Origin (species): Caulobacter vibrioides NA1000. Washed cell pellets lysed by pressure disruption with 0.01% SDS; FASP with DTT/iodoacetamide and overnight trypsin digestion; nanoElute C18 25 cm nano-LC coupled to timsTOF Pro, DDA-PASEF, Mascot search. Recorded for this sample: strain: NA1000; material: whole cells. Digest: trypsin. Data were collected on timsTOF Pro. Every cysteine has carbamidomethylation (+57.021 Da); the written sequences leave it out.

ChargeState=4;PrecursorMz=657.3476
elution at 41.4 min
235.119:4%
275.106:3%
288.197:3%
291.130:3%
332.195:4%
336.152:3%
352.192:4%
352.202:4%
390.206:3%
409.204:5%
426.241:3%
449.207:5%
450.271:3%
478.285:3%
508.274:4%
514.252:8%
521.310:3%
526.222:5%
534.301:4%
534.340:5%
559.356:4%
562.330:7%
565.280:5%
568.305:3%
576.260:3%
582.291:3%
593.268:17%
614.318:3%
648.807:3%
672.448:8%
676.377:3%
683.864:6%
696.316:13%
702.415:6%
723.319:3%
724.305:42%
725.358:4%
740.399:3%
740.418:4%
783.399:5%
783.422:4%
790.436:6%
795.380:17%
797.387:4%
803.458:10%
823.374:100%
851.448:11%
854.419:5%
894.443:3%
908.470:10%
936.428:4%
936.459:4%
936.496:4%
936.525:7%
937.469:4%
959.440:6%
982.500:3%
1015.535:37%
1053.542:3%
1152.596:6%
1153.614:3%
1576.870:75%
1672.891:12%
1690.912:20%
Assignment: RYESGMVINPLTIHPDTTLAEIR, probability 99%
Modified residues: none
Molecular formula: C115H188N32O36S
Mass error: +1.1 ppm
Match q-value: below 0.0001
Protein: Inosine-5'-monophosphate dehydrogenase (guaB, A0A0H3C768)
Taxon: Caulobacter vibrioides
Residues whose order the peaks leave open: R1-E3, S4-G5, T12-I13, P15-D16, T18-R23
Peak labels: 702.415: y6+, 803.458: y7+, 1015.535: y9+, 508.274: y9++, 1152.596: y10+, 683.864: y12++, 740.418: y13++, 1576.870: y14+, 1690.912: y15+, 449.207: b3+, 593.268: b5+, 724.305: b6+, 823.374: b7+, 936.459: b8+, 1672.891: y15-H2O+, 565.280: b10-H2O++, 696.316: a6+, 795.380: a7+, 235.119: HP internal, 562.330: PLTIH internal, 937.469: b8+ isotope